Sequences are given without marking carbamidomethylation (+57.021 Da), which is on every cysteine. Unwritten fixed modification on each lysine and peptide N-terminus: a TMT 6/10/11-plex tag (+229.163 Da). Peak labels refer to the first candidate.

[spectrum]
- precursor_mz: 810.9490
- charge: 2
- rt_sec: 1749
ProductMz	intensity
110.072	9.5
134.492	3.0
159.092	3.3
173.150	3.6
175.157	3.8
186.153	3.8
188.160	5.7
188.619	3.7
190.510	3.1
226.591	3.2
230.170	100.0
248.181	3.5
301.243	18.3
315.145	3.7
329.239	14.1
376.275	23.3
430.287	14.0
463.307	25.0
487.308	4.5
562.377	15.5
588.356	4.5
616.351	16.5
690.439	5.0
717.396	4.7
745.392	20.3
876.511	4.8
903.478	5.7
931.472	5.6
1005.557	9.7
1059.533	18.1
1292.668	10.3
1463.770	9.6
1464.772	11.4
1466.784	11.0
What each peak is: 159.092 -> Imm-W; 230.170 -> intact tag; 301.243 -> a1; 315.145 -> WQ internal; 329.239 -> b1; 376.275 -> y1; 430.287 -> b2; 463.307 -> y2; 487.308 -> b3; 562.377 -> y3; 588.356 -> a4; 616.351 -> b4; 690.439 -> y4; 717.396 -> a5; 745.392 -> b5; 876.511 -> y5; 903.478 -> a6; 931.472 -> b6; 1005.557 -> y6; 1059.533 -> b7; 1292.668 -> y9
Putative IDs:
1. VTGEEWQVSK (0.99)
Calculated mass: 1619.8925 Da
Error: -5.6 ppm
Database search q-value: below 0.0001
Precursor neutral mass: 1619.883 Da

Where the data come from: Organism: Danio rerio. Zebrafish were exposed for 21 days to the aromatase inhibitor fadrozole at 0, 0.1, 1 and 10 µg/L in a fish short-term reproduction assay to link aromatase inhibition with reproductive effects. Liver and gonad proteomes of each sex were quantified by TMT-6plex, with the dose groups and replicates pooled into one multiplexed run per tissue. Conditions of this sample: material: testis; time: 21 days exposure. enzyme=trypsin. The instrument used was Q Exactive.